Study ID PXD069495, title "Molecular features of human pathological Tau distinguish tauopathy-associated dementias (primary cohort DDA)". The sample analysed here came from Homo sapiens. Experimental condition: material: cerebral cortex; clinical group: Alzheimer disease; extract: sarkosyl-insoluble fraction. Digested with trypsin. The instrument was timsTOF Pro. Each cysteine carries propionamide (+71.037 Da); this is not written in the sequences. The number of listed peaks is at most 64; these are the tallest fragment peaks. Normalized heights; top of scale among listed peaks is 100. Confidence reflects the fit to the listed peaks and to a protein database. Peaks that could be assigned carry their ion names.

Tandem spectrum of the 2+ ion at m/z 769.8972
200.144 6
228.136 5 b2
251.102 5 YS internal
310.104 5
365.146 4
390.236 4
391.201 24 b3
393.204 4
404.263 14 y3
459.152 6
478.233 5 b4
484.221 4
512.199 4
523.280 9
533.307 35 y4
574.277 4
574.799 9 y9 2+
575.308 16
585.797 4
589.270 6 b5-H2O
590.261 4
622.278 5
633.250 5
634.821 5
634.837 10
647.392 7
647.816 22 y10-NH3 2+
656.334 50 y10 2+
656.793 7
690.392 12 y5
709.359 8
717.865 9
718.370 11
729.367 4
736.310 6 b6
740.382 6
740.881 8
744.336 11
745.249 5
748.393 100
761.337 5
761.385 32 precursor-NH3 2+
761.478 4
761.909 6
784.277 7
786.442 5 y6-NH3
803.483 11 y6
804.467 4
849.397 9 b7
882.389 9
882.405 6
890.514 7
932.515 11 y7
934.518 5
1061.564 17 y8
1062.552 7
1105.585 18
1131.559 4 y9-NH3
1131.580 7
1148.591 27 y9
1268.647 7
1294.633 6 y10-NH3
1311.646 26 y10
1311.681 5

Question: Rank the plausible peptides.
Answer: NIYSEELR(+0.98)ETKR [probable, 90%]

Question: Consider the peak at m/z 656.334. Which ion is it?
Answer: At m/z 656.334 the ion is y10 2+, which denotes the last 10 residues (YSEELRETKR), charge 2+.

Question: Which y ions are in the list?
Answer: y3, y4, y5, y6, y7, y8, y9 and y10.

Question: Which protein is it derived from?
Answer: Prelamin-A/C (LMNA, P02545), residues 209 to 220.